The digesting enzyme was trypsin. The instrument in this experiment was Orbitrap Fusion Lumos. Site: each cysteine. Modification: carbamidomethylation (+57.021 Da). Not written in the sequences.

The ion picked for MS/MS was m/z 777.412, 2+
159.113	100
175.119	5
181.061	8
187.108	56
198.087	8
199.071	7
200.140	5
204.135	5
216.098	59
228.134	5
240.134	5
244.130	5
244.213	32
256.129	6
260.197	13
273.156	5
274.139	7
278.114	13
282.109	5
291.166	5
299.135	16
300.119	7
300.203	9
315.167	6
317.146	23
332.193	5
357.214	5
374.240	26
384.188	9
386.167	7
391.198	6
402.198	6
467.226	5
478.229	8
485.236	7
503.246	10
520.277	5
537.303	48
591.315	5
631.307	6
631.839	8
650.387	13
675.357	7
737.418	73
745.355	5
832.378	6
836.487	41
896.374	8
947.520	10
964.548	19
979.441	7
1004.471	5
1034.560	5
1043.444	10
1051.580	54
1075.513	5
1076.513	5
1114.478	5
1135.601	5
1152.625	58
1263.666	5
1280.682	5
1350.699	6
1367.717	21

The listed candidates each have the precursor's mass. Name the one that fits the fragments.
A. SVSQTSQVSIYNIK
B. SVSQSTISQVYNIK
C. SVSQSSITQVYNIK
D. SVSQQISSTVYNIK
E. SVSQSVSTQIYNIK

A, which is SVSQTSQVSIYNIK. The counts of b and y ions that match are 15 for A, 10 for B, 9 for C, 10 for D and 10 for E.

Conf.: 0.99
Matched peaks: 159.113: a(2), 737.418: y(6), 216.098: int. SQ, 1152.625: y(10), 187.108: b(2), 1051.580: y(9), 537.303: y(4), 836.487: y(7), 374.240: y(3), 317.146: int. SQT, 1367.717: y(12), 964.548: y(8), 299.135: int. SQT-H2O, 278.114: int. YN, 260.197: y(2), 650.387: y(5), 503.246: b(5), 947.520: y(8)-NH3, 384.188: b(4)-H2O, 198.087: int. SQ-H2O, 478.229: int. SIYN, 631.839: y(11)-H2O^2, 485.236: b(5)-H2O, 675.357: y(12)-H2O^2, 274.139: b(3), 391.198: int. IYN, 402.198: b(4), 1350.699: y(12)-NH3, 315.167: int. VSQ, 256.129: b(3)-H2O, 200.140: int. QV-CO, 1263.666: y(11)-NH3, 1135.601: y(10)-NH3, 357.214: y(3)-NH3, 1280.682: y(11), 228.134: int. QV, 520.277: y(4)-NH3, 1034.560: y(9)-NH3